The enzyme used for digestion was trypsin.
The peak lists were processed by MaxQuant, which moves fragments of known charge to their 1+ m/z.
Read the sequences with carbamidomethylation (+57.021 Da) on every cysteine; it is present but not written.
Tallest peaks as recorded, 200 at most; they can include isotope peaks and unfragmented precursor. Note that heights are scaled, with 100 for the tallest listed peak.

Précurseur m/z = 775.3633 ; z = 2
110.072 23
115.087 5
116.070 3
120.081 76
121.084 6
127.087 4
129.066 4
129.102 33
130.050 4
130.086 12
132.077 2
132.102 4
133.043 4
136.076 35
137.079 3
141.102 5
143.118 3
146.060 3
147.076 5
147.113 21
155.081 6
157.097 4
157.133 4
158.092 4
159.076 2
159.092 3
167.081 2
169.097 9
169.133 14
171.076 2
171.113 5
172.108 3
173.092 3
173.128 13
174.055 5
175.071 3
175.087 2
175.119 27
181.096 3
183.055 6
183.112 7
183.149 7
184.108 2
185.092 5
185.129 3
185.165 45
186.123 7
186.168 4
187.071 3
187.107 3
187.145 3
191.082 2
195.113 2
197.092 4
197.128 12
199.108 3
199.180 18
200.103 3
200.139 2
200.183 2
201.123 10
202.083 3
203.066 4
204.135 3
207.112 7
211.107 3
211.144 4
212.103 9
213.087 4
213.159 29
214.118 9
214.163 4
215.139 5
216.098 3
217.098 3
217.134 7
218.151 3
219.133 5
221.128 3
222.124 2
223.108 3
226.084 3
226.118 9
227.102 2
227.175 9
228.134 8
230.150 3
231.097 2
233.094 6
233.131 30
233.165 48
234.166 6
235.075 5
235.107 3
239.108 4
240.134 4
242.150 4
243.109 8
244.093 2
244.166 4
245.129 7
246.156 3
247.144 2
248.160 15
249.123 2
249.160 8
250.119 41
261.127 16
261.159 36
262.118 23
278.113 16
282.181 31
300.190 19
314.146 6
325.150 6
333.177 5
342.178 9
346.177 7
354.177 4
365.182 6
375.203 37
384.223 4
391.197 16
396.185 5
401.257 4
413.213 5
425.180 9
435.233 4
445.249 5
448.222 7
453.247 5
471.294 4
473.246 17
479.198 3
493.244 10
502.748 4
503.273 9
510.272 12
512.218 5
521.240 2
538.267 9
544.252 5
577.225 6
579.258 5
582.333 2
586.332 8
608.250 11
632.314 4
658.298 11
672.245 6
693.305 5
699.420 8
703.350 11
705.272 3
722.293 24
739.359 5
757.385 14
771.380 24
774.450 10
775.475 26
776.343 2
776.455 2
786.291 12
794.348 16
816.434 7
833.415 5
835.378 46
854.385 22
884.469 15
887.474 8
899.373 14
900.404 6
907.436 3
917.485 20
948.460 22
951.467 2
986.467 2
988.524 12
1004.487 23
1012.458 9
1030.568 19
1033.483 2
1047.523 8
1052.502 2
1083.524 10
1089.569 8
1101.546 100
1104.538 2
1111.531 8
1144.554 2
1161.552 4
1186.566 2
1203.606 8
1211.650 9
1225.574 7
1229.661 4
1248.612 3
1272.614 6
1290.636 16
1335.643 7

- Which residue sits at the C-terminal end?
  The residue is lysine (K).

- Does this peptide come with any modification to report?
  Yes. Mods: oxidation on M9 and oxidation on M10.

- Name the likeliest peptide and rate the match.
  LFNYILNCM[+15.9949]M[+15.9949]AK - 99%

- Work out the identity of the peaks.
  147.113 y1; 218.151 y2; 365.182 y3; 512.218 y4; 672.245 y5; 786.291 y6; 899.373 y7; 1012.458 y8; 261.159 b2; 375.203 b3; 538.267 b4; 129.102 y1-H2O; 130.086 y1-NH3; 200.139 y2-H2O; 201.123 y2-NH3; 448.222 y4-CH4SO; 608.250 y5-CH4SO; 722.293 y6-CH4SO; 835.378 y7-CH4SO; 948.460 y8-CH4SO; 521.240 b4-NH3; 233.165 a2; 510.272 a4; 391.197 internal NYI; 425.180 internal FNY; 120.081 imm. F; 133.043 imm. C(cam); 136.076 imm. Y; 121.084 imm. F+i; 137.079 imm. Y+i; 234.166 a2+i

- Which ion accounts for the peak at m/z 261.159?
  The identity of the m/z 261.159 peak is b2: the first 2 residues (LF), charge 1+.

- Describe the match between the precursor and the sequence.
  Compared with the calculated m/z (775.3642), the error amounts to -1.2 ppm.

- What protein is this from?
  Uncharacterized protein LOC118274608 (LOC118274608, A0A9R0EPW5, Spodoptera frugiperda), residues 476 to 487.